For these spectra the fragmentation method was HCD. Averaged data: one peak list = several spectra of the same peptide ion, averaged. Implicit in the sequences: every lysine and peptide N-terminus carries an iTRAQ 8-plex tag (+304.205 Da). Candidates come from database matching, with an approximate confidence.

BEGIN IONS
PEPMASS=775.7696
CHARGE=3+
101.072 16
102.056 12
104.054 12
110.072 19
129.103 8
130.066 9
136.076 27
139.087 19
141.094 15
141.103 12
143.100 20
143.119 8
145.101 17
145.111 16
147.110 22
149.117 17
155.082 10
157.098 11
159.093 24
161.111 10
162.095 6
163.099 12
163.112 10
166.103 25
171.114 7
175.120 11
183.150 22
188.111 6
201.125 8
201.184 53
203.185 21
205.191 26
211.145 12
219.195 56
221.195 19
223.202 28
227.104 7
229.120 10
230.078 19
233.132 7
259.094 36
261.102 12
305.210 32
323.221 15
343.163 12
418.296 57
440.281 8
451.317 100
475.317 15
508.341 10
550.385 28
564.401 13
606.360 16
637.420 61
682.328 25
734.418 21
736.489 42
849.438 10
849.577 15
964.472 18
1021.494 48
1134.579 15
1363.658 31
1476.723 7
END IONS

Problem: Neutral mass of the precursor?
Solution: 2324.287 Da, from (m/z − 1.00728) × 3.

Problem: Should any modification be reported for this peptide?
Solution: No, none.

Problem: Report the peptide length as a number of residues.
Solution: The peptide has 16 residues.

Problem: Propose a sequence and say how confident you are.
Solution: LGMQDDGLNDLLVSVK
Probability correct: 99%

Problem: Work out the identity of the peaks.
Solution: 451.317 [y1+], 550.385 [y2+], 637.420 [y3+], 736.489 [y4+], 849.577 [y5+], 418.296 [b1+], 475.317 [b2+], 606.360 [b3+], 734.418 [b4+], 849.438 [b5+], 964.472 [b6+], 1021.494 [b7+], 1134.579 [b8+], 1363.658 [b10+], 1476.723 [b11+], 343.163 [internal LND], 101.072 [immonium Q], 104.054 [immonium M], 305.210 [tag ion]

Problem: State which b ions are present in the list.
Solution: b1, b2, b3, b4, b5, b6, b7, b8, b10 and b11.

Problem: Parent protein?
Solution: Glutathione-specific gamma-glutamylcyclotransferase (chaC, P39163), residues 199 to 214.